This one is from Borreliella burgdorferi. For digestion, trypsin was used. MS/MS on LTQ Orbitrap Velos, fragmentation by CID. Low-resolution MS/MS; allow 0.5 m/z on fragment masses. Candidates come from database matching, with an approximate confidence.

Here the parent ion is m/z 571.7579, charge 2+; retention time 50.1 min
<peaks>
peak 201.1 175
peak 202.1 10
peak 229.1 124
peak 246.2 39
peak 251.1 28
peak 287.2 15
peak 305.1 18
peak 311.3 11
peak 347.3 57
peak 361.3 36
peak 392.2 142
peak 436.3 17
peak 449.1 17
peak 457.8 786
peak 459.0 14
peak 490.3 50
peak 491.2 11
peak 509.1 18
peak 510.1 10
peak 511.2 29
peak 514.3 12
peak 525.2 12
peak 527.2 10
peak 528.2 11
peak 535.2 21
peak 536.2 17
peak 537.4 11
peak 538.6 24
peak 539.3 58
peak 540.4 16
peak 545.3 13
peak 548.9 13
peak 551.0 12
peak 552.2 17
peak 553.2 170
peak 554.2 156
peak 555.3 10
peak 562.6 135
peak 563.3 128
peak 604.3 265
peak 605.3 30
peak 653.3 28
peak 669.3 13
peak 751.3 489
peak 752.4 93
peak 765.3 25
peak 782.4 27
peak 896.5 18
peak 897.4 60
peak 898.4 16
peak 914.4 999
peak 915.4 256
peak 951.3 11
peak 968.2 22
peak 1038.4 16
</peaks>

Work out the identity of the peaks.
a2+: 201.1
b2+: 229.1
y2+: 246.2
y3+: 361.3
b3+: 392.2
y7++: 457.8
y4+: 490.3
y4+ 13C: 491.2
a4+: 511.2
b4+: 539.3
b4+ 13C: 540.4
parent-H2O++: 562.6
y5+: 604.3
y5+ 13C: 605.3
b5+: 653.3
y6+: 751.3
y6+ 13C: 752.4
b6-NH3+: 765.3
b6+: 782.4
y7+: 914.4
y7+ 13C: 915.4

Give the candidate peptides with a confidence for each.
DIYFNEDAR
Confidence: 0.99
Next best: -

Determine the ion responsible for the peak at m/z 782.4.
At m/z 782.4: b6+, corresponding to the first 6 residues (DIYFNE), charge 1+.